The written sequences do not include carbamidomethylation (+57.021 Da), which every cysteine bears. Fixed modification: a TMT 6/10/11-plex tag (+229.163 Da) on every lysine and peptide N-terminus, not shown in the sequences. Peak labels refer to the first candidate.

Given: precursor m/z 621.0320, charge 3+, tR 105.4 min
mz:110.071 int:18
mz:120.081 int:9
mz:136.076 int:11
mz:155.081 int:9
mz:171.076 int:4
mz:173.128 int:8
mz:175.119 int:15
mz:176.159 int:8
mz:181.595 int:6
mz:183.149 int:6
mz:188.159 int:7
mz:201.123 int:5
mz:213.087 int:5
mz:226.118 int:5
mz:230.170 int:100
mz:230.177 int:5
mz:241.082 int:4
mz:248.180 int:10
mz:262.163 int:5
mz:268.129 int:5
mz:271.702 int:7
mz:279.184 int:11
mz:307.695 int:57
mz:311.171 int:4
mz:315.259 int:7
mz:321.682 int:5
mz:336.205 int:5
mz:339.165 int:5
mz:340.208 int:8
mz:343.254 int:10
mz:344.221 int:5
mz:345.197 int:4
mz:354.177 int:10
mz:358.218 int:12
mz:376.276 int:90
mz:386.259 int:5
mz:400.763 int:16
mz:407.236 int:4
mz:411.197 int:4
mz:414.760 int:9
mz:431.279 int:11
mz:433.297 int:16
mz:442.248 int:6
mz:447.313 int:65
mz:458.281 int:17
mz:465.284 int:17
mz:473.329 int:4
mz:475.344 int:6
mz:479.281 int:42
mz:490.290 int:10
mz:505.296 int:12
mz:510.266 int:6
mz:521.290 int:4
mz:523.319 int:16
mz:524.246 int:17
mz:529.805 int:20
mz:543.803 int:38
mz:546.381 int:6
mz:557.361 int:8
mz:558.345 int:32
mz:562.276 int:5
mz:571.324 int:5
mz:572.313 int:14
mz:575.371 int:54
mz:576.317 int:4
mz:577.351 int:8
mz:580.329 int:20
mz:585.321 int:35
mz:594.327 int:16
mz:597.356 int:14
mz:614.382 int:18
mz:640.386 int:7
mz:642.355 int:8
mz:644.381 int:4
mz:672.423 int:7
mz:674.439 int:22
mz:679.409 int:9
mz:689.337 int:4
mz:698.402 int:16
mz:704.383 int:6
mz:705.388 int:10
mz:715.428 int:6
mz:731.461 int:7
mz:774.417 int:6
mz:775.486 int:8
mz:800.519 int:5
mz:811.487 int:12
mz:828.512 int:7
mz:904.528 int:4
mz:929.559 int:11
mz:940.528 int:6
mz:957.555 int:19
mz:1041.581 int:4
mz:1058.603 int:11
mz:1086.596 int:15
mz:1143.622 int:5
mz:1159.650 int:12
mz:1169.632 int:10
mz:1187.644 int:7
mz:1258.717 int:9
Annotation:
- internal TV-CO, 173.128
- internal TV, 201.123
- cleaved tag, 230.170
- b3²⁺, 307.695
- b4²⁺, 358.218
- y1, 376.276
- b5²⁺, 414.760
- y2, 447.313
- b6²⁺, 479.281
- b7²⁺, 543.803
- y3-H2O, 557.361
- y3-NH3, 558.345
- y3, 575.371
- b8-H2O²⁺, 585.321
- b8²⁺, 594.327
- b3-NH3, 597.356
- b3, 614.382
- y4, 674.439
- b4-NH3, 698.402
- b4, 715.428
- y5, 775.486
- a5, 800.519
- b5-NH3, 811.487
- b5, 828.512
- y6, 904.528
- a6, 929.559
- b6-NH3, 940.528
- b6, 957.555
- a7, 1058.603
- b7, 1086.596
- a8, 1159.650
- b8-H2O, 1169.632
- b8, 1187.644
ID: RLDTLEETVQAK (almost certain, 99%)
Modified residues: only the fixed ones | Formula: C75[13C]8H143N19[15N]2O26 | Calculated mass: 1860.0722 Da | Cleavages seen: 9 of 11 | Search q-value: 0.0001 | Neutral mass: 1860.074 Da | Stretches of unproven order: R1-D3
Likely co-fragmented peptide: VGHVGPLQIGQAVK, charge 3, m/z 621.05; its peaks: b2 386.259, y2 475.344, b3 523.319, y3 546.381, b5 679.409, y5 731.461

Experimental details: Species of origin: Sus scrofa domesticus. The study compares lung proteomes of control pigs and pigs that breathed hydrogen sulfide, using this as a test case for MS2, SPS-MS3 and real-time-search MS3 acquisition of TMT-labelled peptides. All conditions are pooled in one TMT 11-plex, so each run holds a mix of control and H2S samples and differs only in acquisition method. Recorded for this sample: material: lung tissue; tmt mix: control and hydrogen sulfide inhalation lung samples; fraction: fraction 4. Proteins were cut into peptides with trypsin. Recorded with HCD fragmentation (instrument: Orbitrap Fusion Lumos).